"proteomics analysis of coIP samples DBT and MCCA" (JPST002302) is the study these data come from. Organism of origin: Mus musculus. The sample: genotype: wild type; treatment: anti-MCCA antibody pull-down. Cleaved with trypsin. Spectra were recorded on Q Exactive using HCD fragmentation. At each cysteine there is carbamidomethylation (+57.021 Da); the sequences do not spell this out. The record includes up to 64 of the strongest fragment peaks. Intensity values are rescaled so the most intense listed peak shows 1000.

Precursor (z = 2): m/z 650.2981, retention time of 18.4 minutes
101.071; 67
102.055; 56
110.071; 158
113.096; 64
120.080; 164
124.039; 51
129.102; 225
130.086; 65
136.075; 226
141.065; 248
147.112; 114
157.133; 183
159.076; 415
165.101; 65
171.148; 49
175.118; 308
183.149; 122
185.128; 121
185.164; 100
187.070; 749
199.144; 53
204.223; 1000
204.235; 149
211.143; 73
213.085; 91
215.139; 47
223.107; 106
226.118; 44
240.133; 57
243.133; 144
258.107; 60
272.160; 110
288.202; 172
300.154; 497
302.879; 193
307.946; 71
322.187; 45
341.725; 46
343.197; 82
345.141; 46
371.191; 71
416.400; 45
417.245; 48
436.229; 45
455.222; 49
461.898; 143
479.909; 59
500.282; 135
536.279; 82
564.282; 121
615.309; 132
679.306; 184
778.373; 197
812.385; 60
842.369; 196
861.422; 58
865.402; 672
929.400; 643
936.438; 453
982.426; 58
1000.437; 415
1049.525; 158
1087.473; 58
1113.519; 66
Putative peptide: GELASYDM(ox)Q(deam)LR, almost certain, 99%
Formula: C54H86N14O21S
Mass error: +0.3 ppm
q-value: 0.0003
From protein: Isocitrate dehydrogenase [NAD] subunit, mitochondrial (Idh3b, Q91VA7)
Position in protein: 122-132
Observed mass: 1298.582 Da
Order not fixed by the main ion series: G1-E2
Peaks accounted for:
101.071; 67 ?
102.055; 56 immonium E
110.071; 158 ?
113.096; 64 ?
120.080; 164 ?
124.039; 51 ?
129.102; 225 ?
130.086; 65 ?
136.075; 226 immonium Y
141.065; 248 ?
147.112; 114 ?
157.133; 183 ?
159.076; 415 a2
165.101; 65 ?
171.148; 49 ?
175.118; 308 y1
183.149; 122 ?
185.128; 121 ?
185.164; 100 ?
187.070; 749 b2
199.144; 53 ?
204.223; 1000 ?
204.235; 149 ?
211.143; 73 ?
213.085; 91 ?
215.139; 47 ?
223.107; 106 ?
226.118; 44 ?
240.133; 57 ?
243.133; 144 ?
258.107; 60 ?
272.160; 110 a3
288.202; 172 y2
300.154; 497 b3
302.879; 193 ?
307.946; 71 ?
322.187; 45 ?
341.725; 46 ?
343.197; 82 a4
345.141; 46 ?
371.191; 71 b4
416.400; 45 ?
417.245; 48 y3
436.229; 45 ?
455.222; 49 ?
461.898; 143 ?
479.909; 59 ?
500.282; 135 y4-CH4SO
536.279; 82 ?
564.282; 121 y4
615.309; 132 y5-CH4SO
679.306; 184 y5
778.373; 197 y6-CH4SO
812.385; 60 ?
842.369; 196 y6
861.422; 58 ?
865.402; 672 y7-CH4SO
929.400; 643 y7
936.438; 453 y8-CH4SO
982.426; 58 y8-H2O
1000.437; 415 y8
1049.525; 158 y9-CH4SO
1087.473; 58 ?
1113.519; 66 y9